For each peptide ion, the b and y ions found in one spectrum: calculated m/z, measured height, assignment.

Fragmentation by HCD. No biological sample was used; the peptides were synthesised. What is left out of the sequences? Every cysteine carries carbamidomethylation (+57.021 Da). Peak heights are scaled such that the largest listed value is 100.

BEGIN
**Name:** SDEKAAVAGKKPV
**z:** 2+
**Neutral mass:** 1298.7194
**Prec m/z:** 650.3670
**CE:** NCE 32
m/z              Abundance (%)    assignment
203.066          6                b2+
215.139          100              y2+
332.109          5                b3+
343.234          14               y3+
385.250          7                y8++
460.204          3                b4+
471.329          1                y4+
484.816          7                y10++
528.350          5                y5+
531.241          13               b5+
543.301          27               b11++
549.338          18               y11++
591.828          6                b12++
599.388          10               y6+
602.278          13               b6+
606.851          1                y12++
698.456          7                y7+
701.346          14               b7+
769.493          9                y8+
772.384          9                b8+
829.405          4                b9+
840.530          13               y9+
957.500          15               b10+
968.625          2                y10+
1085.595         34               b11+
END

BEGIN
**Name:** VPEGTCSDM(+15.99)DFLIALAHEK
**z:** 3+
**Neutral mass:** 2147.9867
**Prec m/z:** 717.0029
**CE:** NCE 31
m/z              Abundance (%)    assignment
147.113          17               y1+
197.128          12               b2+
276.155          8                y2+
299.171          4                y5++
326.171          7                b3+
334.690          3                y6++
383.193          3                b4+
391.232          11               y7++
413.214          35               y3+
447.774          2                y8++
484.240          39               b5+
484.251          39               y4+
597.336          37               y5+
644.271          8                b6+
652.339          5                y11++
668.373          100              y6+
731.303          3                b7+
781.457          82               y7+
833.384          2                y14++
846.330          17               b8+
894.541          34               y8+
993.365          5                b9+
1041.609         5                y9+
1108.392         51               b10+
1156.636         3                y10+
1255.461         18               b11+
1368.545         7                b12+
END

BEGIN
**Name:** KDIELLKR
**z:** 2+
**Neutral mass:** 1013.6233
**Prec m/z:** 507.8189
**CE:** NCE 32
m/z              Abundance (%)    assignment
175.119          31               y1+
244.129          16               b2+
303.214          7                y2+
329.716          1                y5++
357.213          10               b3+
386.258          7                y6++
416.298          13               y3+
443.771          10               y7++
486.256          3                b4+
529.382          30               y4+
599.340          4                b5+
658.425          46               y5+
712.424          4                b6+
771.509          65               y6+
840.519          3                b7+
886.536          100              y7+
END

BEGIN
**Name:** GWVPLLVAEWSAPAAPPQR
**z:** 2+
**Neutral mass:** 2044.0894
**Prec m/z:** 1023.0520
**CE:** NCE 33
m/z              Abundance (%)    assignment
175.119          5                y1+
244.108          64               b2+
303.178          1                y2+
343.176          13               b3+
400.230          6                y3+
440.229          5                b4+
497.283          100              y4+
553.313          5                b5+
568.320          11               y5+
639.357          3                y6+
666.397          18               b6+
736.410          85               y7+
765.466          9                b7+
807.447          34               y8+
836.503          3                b8+
851.967          3                y16++
894.479          51               y9+
965.545          3                b9+
1080.558         43               y10+
1151.625         1                b10+
1209.601         30               y11+
1238.657         1                b11+
1280.638         58               y12+
1309.694         1                b12+
1379.707         32               y13+
1492.791         10               y14+
1605.875         2                y15+
1702.927         15               y16+
END

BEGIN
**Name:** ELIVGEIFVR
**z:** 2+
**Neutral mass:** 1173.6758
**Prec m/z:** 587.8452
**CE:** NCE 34
m/z              Abundance (%)    assignment
175.119          8                y1+
243.134          49               b2+
274.187          2                y2+
356.218          10               b3+
410.240          1                y7++
421.256          8                y3+
455.286          1                b4+
512.308          1                b5+
534.340          15               y4+
663.382          9                y5+
720.404          100              y6+
819.472          82               y7+
932.556          33               y8+
END

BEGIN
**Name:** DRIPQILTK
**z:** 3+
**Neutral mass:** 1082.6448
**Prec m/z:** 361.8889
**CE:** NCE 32
m/z              Abundance (%)    assignment
147.113          54               y1+
241.640          2                b4++
248.160          60               y2+
272.135          75               b2+
305.669          1                b5++
350.224          1                y6++
361.245          35               y3+
385.219          100              b3+
469.277          2                b8++
474.329          14               y4+
482.272          3                b4+
610.331          26               b5+
723.415          3                b6+
END